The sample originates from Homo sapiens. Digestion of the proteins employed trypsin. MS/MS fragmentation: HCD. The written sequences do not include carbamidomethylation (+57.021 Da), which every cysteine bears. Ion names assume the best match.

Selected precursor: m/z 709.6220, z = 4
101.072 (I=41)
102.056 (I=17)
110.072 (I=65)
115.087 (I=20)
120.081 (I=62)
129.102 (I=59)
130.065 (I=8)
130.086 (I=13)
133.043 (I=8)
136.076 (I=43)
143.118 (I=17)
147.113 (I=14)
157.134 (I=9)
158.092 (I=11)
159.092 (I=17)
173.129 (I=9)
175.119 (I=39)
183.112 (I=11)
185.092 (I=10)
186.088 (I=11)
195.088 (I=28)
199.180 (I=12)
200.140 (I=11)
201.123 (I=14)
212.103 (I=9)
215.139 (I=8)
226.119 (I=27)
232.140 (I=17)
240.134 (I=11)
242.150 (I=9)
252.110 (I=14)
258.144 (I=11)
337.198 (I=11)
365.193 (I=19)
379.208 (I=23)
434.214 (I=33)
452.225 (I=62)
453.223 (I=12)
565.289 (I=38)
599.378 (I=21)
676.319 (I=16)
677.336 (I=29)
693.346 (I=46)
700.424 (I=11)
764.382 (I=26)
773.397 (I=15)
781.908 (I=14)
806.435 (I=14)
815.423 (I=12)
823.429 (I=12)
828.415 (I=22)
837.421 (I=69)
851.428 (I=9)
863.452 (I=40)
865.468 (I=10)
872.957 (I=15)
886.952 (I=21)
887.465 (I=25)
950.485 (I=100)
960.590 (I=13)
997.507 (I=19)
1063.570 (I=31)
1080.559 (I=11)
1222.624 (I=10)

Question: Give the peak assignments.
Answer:
y1 175.119
y2 232.140
y3 379.208
y4 565.289
y5 693.346
y6 806.435
y7 863.452
y8 950.485
y9 1063.570
b2 195.088
b3 252.110
b4 365.193
b5 452.225
b7 677.336
b15 2+ 773.397
b16 2+ 837.421
b17 2+ 886.952
y1-NH3 158.092
y5-NH3 676.319
b5-H2O 434.214
b15-H2O 2+ 764.382
b16-H2O 2+ 828.415
a4 337.198
internal LS-CO 173.129
internal LS-H2O 183.112
internal SP 185.092
internal LS 201.123
internal PQ 226.119
internal GLS-H2O 240.134
internal IQ 242.150
internal GLS 258.144
imm Q 101.072
imm E 102.056
imm H 110.072
imm F 120.081
imm W 159.092

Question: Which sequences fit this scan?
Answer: HGGLSPQPSQRIEGTQVLSGIQWFGR
ID confidence: 0.99
Other contenders: none close